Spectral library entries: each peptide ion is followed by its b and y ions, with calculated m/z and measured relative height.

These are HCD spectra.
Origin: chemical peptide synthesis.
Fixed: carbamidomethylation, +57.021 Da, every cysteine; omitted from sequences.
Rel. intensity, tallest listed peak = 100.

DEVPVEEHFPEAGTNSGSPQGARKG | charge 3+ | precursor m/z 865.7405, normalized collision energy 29
204.13 1 "y2",
245.08 100 "b2",
344.15 11 "b3",
357.21 17 "y7 2+",
360.24 2 "y3",
400.72 4 "y8 2+",
429.23 3 "y9 2+",
441.20 3 "b4",
472.75 4 "y10 2+",
488.29 8 "y5",
529.77 4 "y11 2+",
580.29 2 "y12 2+",
608.81 4 "y13 2+",
616.35 3 "y6",
644.32 6 "y14 2+",
654.79 2 "b11 2+",
713.41 32 "y7",
757.37 19 "y16 2+",
800.44 5 "y8",
830.91 10 "y17 2+",
857.46 14 "y9",
899.43 11 "y18 2+",
935.41 2 "b8",
944.49 10 "y10",
963.96 6 "y19 2+",
1028.48 12 "y20 2+",
1058.53 7 "y11",
1078.01 6 "y21 2+",
1082.48 2 "b9",
1126.54 69 "y22 2+",
1159.58 2 "y12",
1176.07 2 "y23 2+",
1216.60 3 "y13",
1287.64 2 "y14",
1308.57 2 "b11",
1513.74 4 "y16"

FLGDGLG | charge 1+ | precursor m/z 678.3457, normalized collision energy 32
189.12 21 "y2",
246.14 17 "y3",
261.16 100 "b2",
318.18 55 "b3",
361.17 6 "y4",
418.19 25 "y5",
433.21 49 "b4",
490.23 53 "b5",
531.28 16 "y6",
603.31 19 "b6"

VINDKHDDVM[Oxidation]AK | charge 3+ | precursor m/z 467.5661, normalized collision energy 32
147.11 18 "y1",
213.16 15 "b2",
218.15 25 "y2",
365.19 13 "y3",
416.19 27 "y7 2+",
464.25 17 "y4",
469.22 4 "b8 2+",
480.23 5 "y8 2+",
537.75 34 "y9 2+",
579.28 14 "y5",
594.77 100 "y10 2+",
651.31 67 "y11 2+",
694.31 31 "y6",
831.37 51 "y7",
937.44 5 "b8",
1188.53 2 "y10"

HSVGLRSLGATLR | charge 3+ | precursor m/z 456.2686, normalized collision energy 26
175.12 6 "y1",
225.10 13 "b2",
325.69 2 "b6 2+",
437.27 1 "y8 2+",
517.31 5 "y5",
522.32 13 "y10 2+",
540.30 5 "b11 2+",
571.85 42 "y11 2+",
596.84 1 "b12 2+",
615.37 100 "y12 2+",
630.39 1 "y6",
717.43 3 "y7"

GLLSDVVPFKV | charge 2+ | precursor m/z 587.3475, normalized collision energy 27
118.09 2 "y1",
171.11 25 "b2",
246.18 19 "y2",
284.20 16 "b3",
371.23 6 "b4",
393.25 4 "y3",
486.26 2 "b5",
490.30 100 "y4",
502.29 5 "y9 2+",
585.32 12 "b6",
589.37 19 "y5",
684.39 9 "b7",
688.44 11 "y6",
781.45 1 "b8",
803.47 24 "y7",
890.50 76 "y8",
928.51 2 "b9",
1003.58 29 "y9"

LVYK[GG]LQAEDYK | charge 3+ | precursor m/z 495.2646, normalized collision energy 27
147.11 11 "y1",
213.16 43 "b2",
309.68 2 "b4 2+",
310.18 36 "y2",
366.23 2 "b5 2+",
376.22 2 "b3",
377.17 2 "y6 2+",
425.20 11 "y3",
554.25 10 "y4",
554.79 15 "y8 2+",
618.36 5 "b4",
625.28 45 "y5",
636.32 100 "y9 2+",
685.85 14 "y10 2+",
731.45 4 "b5",
753.34 22 "y6",
859.50 2 "b6",
866.43 50 "y7",
1108.56 7 "y8"

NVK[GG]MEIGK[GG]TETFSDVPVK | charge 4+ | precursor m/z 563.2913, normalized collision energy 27
147.11 22 "y1",
214.12 24 "b2",
246.18 5 "y2",
322.68 5 "y6 2+",
343.23 78 "y3",
358.67 6 "b5 2+",
396.22 10 "y7 2+",
442.30 34 "y4",
456.26 19 "b3",
555.29 9 "y14 3+",
557.33 35 "y5",
565.28 9 "b13 3+",
587.30 9 "b4",
644.36 100 "y6",
679.68 7 "y16 3+",
682.86 12 "y11 2+",
711.37 42 "y12 2+",
712.71 4 "y17 3+",
716.34 30 "b5",
730.36 11 "b11 2+",
767.91 13 "y13 2+",
791.43 33 "y7",
829.42 11 "b6",
892.48 23 "y8",
904.93 6 "b14 2+",
1021.52 14 "y9",
1122.57 24 "y10"